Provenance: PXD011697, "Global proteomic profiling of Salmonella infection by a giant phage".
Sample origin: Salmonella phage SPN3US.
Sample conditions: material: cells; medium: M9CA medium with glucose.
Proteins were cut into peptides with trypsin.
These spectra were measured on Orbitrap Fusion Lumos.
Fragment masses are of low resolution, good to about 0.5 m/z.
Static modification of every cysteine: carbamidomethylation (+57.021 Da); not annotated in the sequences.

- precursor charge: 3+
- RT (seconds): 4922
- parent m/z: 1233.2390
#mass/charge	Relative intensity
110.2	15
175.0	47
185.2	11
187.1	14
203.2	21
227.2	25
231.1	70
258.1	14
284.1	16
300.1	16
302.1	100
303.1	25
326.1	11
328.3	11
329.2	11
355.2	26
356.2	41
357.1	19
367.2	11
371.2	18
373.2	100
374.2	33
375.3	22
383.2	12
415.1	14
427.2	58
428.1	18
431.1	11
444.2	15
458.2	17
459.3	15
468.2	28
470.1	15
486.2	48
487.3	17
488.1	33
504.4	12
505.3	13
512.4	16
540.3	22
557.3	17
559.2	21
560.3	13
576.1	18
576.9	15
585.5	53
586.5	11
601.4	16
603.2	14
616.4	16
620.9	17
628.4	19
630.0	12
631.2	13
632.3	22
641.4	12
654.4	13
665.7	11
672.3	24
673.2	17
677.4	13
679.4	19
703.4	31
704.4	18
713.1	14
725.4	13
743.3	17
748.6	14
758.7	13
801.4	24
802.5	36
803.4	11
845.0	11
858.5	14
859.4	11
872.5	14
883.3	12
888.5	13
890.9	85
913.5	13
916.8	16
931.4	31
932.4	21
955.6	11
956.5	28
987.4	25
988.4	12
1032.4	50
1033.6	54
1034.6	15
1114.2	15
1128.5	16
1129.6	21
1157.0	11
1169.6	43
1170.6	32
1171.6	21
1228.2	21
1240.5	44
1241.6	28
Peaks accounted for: 110.2 = imm(H) | 175.0 = y1 | 231.1 = b2 | 284.1 = b3-H2O | 302.1 = b3 | 355.2 = b4-H2O | 373.2 = b4 | 374.2 = b4 M+1 | 458.2 = a5 | 468.2 = b5-H2O | 486.2 = b5 | 504.4 = y4 | 585.5 = y10^2 | 620.9 = y11^2 | 632.3 = y5 | 672.3 = b7 | 677.4 = y12^2 | 679.4 = b13^2 | 703.4 = y6 | 704.4 = y6 M+1 | 743.3 = b8 | 802.5 = y7 | 803.4 = y7 M+1 | 931.4 = y8 | 932.4 = y8 M+1 | 987.4 = b10 | 988.4 = b10 M+1 | 1032.4 = y9 | 1169.6 = y10 | 1170.6 = y10 M+1 | 1240.5 = y11 | 1241.6 = y11 M+1
ID: TEAAIDAADEKIEN[Deamidated]GEEMPEEAIAHTEVAQESIR (prob. 60%); alternatively TEAAIDAADEKIENGEEMPEEAIAHTEVAQESIR as its M+1 isotope (prob. 10%); alternatively another sequence or form (prob. 30%)